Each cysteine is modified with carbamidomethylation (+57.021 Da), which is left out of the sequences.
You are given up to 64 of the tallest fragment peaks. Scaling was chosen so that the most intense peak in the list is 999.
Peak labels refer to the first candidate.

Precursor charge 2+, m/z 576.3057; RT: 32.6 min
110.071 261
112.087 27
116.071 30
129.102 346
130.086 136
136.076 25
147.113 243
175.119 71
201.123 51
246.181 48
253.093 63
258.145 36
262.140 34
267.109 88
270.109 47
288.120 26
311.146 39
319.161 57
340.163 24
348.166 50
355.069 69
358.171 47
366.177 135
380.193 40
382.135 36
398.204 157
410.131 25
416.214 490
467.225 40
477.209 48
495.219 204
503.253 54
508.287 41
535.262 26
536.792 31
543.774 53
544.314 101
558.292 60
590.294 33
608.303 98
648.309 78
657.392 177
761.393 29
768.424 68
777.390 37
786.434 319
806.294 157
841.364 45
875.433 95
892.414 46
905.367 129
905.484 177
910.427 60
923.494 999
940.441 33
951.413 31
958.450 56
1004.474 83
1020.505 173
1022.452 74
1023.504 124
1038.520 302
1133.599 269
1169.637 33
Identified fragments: 147.113 = y1 +K; 262.140 = y2 +D; 319.161 = y3 +G; 416.214 = y4 +P; 544.314 = y5 +K; 657.392 = y6 +L; 786.434 = y7 +E; 923.494 = y8 +H; 1038.520 = y9 +D; 366.177 = b3 +LDH; 495.219 = b4 +E; 608.303 = b5 +L; 503.253 = b9++; 129.102 = y1-H2O; 130.086 = y1-NH3; 398.204 = y4-H2O; 768.424 = y7-H2O; 905.484 = y8-H2O; 1020.505 = y9-H2O; 348.166 = b3-H2O; 477.209 = b4-H2O; 590.294 = b5-H2O; 201.123 = a2; 467.225 = a4; 253.093 = int(DH); 267.109 = int(HE); 270.109 = int(PGD); 380.193 = int(HEL); 382.135 = int(DHE); 508.287 = int(HELK); 110.071 = imm. H
Peptide matches: {"LDHELKPGDK": "99%"}
Calculated mass: 1150.5982 Da
Precursor error: -1.2 ppm
Matched intensity: 72%
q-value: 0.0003
Stretches of unproven order: none

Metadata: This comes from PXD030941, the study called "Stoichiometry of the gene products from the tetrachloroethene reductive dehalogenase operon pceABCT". Protein cleavage by trypsin. Instrument for these spectra: Orbitrap Exploris 480.